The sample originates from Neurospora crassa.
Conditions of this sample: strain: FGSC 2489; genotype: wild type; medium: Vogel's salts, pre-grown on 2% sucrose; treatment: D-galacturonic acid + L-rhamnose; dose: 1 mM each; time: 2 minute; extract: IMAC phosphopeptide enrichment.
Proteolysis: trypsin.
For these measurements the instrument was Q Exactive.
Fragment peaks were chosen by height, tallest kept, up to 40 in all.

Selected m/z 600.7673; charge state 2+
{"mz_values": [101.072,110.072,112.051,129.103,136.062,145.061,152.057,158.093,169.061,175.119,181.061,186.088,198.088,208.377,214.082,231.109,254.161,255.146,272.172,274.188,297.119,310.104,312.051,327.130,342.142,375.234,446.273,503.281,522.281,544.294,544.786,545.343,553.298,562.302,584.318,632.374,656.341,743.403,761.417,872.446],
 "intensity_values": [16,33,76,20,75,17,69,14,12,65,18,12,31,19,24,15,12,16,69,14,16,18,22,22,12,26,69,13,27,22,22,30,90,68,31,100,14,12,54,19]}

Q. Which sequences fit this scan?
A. SGS[Phospho]QESVATVR (good, 95%)

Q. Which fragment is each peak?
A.
y_6: 632.374
y_4: 446.273
y_1: 175.119
y_7: 761.417
y_5: 545.343
y_3: 375.234
b_3-H3PO4: 214.082
y_8-NH3: 872.446
b_2: 145.061
immonium Q: 101.072
y_1-NH3: 158.093
y_2: 274.188
b_4-H3PO4: 342.142
y_7-H2O: 743.403

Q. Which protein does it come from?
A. Arrestin domain-containing protein (NCU05721, Q7SB91), residues 694 to 704.

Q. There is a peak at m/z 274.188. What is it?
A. Peak m/z 274.188 -> y_2: the last 2 residues (VR), charge 1+.